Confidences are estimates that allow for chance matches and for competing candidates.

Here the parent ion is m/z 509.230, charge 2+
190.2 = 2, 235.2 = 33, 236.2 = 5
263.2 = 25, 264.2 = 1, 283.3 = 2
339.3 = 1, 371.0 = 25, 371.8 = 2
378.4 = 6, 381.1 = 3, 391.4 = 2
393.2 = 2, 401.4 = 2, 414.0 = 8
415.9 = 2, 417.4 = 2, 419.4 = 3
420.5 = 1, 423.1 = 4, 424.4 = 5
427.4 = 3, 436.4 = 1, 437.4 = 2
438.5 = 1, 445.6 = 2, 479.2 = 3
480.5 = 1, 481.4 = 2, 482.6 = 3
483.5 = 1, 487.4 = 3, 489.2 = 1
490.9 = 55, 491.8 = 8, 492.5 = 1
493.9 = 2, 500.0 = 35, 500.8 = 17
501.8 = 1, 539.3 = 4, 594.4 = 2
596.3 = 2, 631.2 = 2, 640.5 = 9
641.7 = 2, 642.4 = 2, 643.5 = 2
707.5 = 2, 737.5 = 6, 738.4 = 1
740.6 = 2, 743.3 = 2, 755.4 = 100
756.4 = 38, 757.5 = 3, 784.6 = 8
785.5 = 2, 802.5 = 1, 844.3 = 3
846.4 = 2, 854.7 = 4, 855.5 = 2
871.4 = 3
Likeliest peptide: YVDTDYNK
Reliability: confident, 99%
Competing matches: none
Mods: none
Calculated monoisotopic mass: 1016.4451 Da
Explained intensity: 55%
Bond coverage: 5 of 7
Order taken from the database: Y1-V2, Y6-N7
Fragment ions: a_2 (235.2), b_2 (263.2), y_3 (424.4), b_4 (479.2), parent-18^2 (500.0), y_4 (539.3), y_5 (640.5), y_6-18 (737.5), y_6 (755.4), y_6 13C (756.4), b_7 (871.4)

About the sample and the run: Organisms in this study: Bathymodiolus thermophilus and Bathymodiolus azoricus. Sample conditions: material: gill tissue. Enzyme: trypsin. MS2 resolution: low (0.5 m/z tolerance).